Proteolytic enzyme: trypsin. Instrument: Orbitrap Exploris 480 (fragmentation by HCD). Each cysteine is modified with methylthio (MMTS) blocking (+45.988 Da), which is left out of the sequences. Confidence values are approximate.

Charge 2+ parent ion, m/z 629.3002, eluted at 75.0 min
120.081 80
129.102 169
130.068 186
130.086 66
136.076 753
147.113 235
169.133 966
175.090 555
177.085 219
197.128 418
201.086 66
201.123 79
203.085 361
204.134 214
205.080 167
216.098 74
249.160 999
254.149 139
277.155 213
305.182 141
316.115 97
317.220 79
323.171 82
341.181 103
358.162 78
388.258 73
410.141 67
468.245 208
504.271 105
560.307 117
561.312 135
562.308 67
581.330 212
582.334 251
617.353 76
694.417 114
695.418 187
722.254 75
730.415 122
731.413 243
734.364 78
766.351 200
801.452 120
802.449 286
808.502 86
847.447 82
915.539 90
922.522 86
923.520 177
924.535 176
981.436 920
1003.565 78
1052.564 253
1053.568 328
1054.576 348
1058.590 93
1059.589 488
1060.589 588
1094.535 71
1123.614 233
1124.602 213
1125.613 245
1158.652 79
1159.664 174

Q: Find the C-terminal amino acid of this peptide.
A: The residue is lysine (K).

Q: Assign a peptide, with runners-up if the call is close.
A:
#1 YISQCIDEIK	99%

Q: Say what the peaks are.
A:
mz,ion
249.160,a2+
981.436,y8+
136.076,Imm-Y
147.113,y1+
277.155,b2+
766.351,y6+
129.102,y1-H2O+
504.271,y4+
358.162,internal IDE
617.353,y5+
1094.535,y9+
130.086,y1-NH3+

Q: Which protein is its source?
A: AP-3 complex subunit delta-1 (Ap3d1, F7F0K5), residues 35 to 44.